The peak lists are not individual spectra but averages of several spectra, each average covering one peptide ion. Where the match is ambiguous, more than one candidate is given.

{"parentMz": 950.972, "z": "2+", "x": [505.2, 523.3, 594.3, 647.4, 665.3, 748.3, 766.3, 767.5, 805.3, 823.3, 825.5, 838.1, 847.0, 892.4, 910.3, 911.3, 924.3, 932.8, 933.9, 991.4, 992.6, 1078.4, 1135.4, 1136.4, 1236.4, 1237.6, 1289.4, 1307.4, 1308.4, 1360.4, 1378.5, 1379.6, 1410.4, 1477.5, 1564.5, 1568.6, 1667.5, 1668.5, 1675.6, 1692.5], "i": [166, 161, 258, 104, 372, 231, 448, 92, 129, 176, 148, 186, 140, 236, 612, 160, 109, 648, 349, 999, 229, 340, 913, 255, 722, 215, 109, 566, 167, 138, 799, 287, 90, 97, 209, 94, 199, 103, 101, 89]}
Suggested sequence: AHQSVAATGSPSSTQSAVSK
Confidence in the match: very high
Not ruled out: none
Molecular formula: C77H129N25O31 | Calculated monoisotopic mass: 1899.9286 Da | Matched intensity: 84% | Bonds covered: 12 of 19
Assigned peaks:
991.4	y10
1078.4	y11
1135.4	y12
1236.4	y13
1307.4	y14
1378.5	y15
1477.5	y16
1564.5	y17
1692.5	y18
847.0	y18 2+
523.3	b5
594.3	b6
665.3	b7
766.3	b8
823.3	b9
910.3	b10
1410.4	b15
1568.6	b17
1667.5	b18
1675.6	y18-NH3
505.2	b5-H2O
748.3	b8-H2O
805.3	b9-H2O
892.4	b10-H2O
911.3	b10 iso1
992.6	y10 iso1
1136.4	y12 iso1
1237.6	y13 iso1
1308.4	y14 iso1
1379.6	y15 iso1
1668.5	b18 iso1

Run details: Sample origin: Rattus norvegicus. Fragmentation technique: CID. MS2 resolution: low (0.5 m/z tolerance).